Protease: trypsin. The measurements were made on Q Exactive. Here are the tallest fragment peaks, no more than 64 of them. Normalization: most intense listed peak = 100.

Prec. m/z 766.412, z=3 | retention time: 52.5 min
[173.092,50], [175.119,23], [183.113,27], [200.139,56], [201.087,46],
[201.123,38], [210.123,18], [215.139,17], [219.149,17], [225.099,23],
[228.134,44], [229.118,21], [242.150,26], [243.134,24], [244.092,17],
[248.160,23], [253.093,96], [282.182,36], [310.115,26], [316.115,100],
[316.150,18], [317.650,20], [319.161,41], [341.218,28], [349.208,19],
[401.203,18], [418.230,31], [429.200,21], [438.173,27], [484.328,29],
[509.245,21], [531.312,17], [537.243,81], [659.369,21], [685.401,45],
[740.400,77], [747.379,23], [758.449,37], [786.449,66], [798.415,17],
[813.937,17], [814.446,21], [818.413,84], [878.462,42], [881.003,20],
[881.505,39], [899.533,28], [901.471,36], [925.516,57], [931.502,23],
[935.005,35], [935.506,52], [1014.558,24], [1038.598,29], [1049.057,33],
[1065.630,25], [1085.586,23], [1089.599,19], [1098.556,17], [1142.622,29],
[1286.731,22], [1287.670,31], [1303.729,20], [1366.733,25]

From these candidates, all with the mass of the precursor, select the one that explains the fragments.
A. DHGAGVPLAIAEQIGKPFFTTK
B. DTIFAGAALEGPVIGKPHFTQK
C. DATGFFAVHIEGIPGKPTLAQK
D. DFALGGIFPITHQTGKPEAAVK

A fits best. b and y ions matched: 15 for A, 1 for B, 0 for C and 0 for D.

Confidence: 0.99
Ions assigned:
225.099  a2
228.134  internal AGV
248.160  y2
253.093  b2
282.182  internal PLA
310.115  b3
317.650  b7++
349.208  y3
438.173  b5
509.245  a6
537.243  b6
740.400  y6
747.379  b8
818.413  b9
881.003  y16++
881.505  y16++ iso1
925.516  y8
931.502  b10
1014.558  y20-NH3++
1038.598  y9
1366.733  y12